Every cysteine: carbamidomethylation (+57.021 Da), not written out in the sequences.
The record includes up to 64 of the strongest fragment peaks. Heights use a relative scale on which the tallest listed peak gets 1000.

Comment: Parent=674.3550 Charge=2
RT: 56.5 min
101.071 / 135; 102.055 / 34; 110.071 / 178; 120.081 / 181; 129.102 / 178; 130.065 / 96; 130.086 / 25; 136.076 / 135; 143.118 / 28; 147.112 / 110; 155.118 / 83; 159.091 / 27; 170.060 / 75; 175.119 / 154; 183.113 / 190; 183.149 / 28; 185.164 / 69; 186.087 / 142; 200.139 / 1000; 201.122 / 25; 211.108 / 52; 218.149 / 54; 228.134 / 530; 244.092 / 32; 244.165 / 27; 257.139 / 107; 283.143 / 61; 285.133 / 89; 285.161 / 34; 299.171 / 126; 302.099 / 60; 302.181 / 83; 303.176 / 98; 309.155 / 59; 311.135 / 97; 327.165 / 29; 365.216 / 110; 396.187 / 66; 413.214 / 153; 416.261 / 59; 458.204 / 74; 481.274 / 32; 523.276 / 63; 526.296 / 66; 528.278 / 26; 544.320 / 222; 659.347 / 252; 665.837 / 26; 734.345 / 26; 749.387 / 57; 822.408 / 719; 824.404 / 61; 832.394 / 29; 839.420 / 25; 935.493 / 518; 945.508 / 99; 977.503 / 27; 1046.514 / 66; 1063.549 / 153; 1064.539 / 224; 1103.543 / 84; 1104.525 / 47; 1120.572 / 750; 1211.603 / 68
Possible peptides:
* NLGQIYDQIQR (99%)
Formula: C58H94N18O19; Monoisotopic mass: 1346.6943 Da; Precursor error: +0.9 ppm; Bond coverage: 9 of 10; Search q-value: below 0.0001; Organism: Nasonia vitripennis; Observed mass: 1346.695 Da; Order not shown by the fragments: N1-L2
Assignments:
- 101.07: imm. Q
- 136.08: imm. Y
- 175.12: y1
- 186.09: internal GQ
- 200.14: a2
- 211.11: b2-NH3
- 228.13: b2
- 244.09: internal DQ
- 299.17: internal LGQ
- 303.18: y2
- 396.19: b4-NH3
- 413.21: b4
- 416.26: y3
- 523.28: y8-H2O^2+
- 526.30: b5
- 544.32: y4
- 659.35: y5
- 665.84: precursor-NH3^2+
- 822.41: y6
- 935.49: y7
- 1063.55: y8
- 1103.54: y9-NH3
- 1120.57: y9

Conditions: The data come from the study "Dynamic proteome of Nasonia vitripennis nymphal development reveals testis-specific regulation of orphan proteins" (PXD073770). Sampled organism(s): Nasonia vitripennis. The peptides come from proteins digested with trypsin. The instrument used was Q Exactive HF.